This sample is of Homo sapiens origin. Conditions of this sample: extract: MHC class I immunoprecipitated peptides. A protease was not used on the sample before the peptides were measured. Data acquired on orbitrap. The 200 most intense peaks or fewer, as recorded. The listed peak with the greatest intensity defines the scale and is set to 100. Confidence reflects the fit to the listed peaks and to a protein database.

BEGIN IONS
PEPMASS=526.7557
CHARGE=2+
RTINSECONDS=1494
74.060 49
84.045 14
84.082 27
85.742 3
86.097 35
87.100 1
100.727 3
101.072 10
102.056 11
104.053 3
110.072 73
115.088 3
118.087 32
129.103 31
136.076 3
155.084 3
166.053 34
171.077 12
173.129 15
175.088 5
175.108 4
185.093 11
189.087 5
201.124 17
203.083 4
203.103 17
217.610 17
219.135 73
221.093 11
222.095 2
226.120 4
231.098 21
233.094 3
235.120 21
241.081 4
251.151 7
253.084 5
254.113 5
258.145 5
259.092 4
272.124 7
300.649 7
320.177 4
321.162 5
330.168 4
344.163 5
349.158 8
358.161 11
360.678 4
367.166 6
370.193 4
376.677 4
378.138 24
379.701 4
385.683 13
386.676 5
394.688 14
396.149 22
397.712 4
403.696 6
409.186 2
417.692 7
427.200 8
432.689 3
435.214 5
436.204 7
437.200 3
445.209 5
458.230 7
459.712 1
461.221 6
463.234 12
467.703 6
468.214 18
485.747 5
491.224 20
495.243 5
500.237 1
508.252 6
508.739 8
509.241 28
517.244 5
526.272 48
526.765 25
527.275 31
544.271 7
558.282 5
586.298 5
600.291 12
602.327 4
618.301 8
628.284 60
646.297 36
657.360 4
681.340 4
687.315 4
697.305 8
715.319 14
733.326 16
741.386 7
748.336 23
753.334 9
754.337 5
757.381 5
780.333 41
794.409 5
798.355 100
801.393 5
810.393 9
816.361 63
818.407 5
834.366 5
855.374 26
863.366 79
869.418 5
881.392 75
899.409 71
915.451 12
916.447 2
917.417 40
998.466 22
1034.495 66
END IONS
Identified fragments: 74.060 [Imm-T], 84.045 [Imm-E-H2O], 86.097 [Imm-L/I], 87.100 [Imm-L/I iso1], 102.056 [a(1)], 110.072 [Imm-H], 118.087 [y(1)], 201.124 [y(2)-H2O], 219.135 [y(2)], 231.098 [a(2)], 241.081 [b(2)-H2O], 259.092 [b(2)], 320.177 [y(3)], 358.161 [b(6)-H2O++], 367.166 [b(6)++], 378.138 [b(3)-H2O], 396.149 [b(3)], 397.712 [y(7)++], 417.692 [b(7)++], 468.214 [b(8)++], 491.224 [b(4)-H2O], 509.241 [b(4)], 544.271 [y(5)], 618.301 [a(5)], 628.284 [b(5)-H2O], 646.297 [b(5)], 657.360 [y(6)], 715.319 [b(6)-H2O], 733.326 [b(6)], 794.409 [y(7)], 816.361 [b(7)-H2O], 834.366 [b(7)], 917.417 [b(8)-H2O]
Putative peptide: EEHLHSTTV - secure, 99%
Modifications: none | Elemental formula: C44H69N13O17 | Intensity explained: 39% | Protein's organism: Homo sapiens | Neutral mass: 1051.497 Da